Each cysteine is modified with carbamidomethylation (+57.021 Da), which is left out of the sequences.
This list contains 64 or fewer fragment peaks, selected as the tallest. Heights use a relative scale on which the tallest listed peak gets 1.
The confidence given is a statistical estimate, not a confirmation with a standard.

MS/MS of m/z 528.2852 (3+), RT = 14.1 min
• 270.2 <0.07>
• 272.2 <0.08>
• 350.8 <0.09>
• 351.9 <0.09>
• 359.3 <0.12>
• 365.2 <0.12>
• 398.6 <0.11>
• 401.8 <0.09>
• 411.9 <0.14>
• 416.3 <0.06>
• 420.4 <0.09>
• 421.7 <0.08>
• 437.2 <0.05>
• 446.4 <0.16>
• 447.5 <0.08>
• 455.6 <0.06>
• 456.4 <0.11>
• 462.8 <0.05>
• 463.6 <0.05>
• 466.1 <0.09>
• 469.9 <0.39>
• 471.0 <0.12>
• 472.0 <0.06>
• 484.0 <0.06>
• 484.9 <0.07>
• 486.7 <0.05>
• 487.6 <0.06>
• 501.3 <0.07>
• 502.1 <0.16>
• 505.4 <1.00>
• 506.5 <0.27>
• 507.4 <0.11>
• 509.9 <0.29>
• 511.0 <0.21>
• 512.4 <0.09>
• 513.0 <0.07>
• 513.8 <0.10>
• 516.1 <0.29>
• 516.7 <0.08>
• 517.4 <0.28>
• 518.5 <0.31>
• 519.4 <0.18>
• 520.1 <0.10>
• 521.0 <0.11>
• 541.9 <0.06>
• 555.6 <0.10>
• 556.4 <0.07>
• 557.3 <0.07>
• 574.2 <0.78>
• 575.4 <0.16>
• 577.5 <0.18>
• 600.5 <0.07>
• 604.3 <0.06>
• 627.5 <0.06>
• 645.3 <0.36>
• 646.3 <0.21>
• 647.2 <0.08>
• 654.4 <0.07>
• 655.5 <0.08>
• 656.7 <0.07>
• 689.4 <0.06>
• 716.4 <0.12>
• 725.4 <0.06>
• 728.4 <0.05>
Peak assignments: y2 +PR = 272.2, y3 +S = 359.3, y5 +SA = 517.4, y6 +G = 574.2, y7 +A = 645.3, y8 +A = 716.4, b7 = 654.4, b8 +A = 725.4, b11++ +AAA = 469.9, b12++ +A = 505.4, b14++ +GS = 577.5
Best hit: GSGKRPAAAAAAGSASPR
Estimated probability: 0.99
Close rivals: none close
Elemental formula: C64H111N25O22
Monoisotopic mass: 1581.8336 Da
Mass error: +0.1 ppm
Explained intensity: 38%
Backbone bonds with an ion: 9 of 17
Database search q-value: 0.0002
Observed mass: 1581.834 Da
Stretches of unproven order: G1-A7, P17-R18

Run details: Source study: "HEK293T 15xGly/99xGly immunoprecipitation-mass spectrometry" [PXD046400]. Organism of origin: Homo sapiens. The sample: strain: HEK293T; material: cells; extract: anti-HA immunoprecipitate. Digestion protease: trypsin. Setup: LTQ Orbitrap Elite, CID. Fragment m/z values are accurate only to about 0.5.